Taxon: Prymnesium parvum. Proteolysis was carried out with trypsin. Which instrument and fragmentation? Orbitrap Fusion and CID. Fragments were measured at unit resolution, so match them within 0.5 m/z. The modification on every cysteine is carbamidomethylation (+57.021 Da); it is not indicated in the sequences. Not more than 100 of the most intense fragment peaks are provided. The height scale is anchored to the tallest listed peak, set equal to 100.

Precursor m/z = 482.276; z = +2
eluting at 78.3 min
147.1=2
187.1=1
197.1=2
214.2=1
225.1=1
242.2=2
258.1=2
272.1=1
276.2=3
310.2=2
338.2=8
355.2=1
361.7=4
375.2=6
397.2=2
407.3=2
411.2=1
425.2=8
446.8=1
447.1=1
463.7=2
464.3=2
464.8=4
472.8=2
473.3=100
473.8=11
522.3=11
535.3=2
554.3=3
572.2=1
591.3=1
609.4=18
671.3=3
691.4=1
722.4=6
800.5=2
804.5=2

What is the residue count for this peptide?
The peptide is 8 residues long.

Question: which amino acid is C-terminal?
That is lysine (K).

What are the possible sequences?
QLLSFVEK
Match confidence: 99%
Also possible: none

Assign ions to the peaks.
ion	m/z
y2	276.2
y3	375.2
y4	522.3
y5	609.4
y6	722.4
y6++	361.7
b3-NH3	338.2
b4-NH3	425.2
b6-NH3	671.3
b7-NH3	800.5
precursor-H2O++	473.3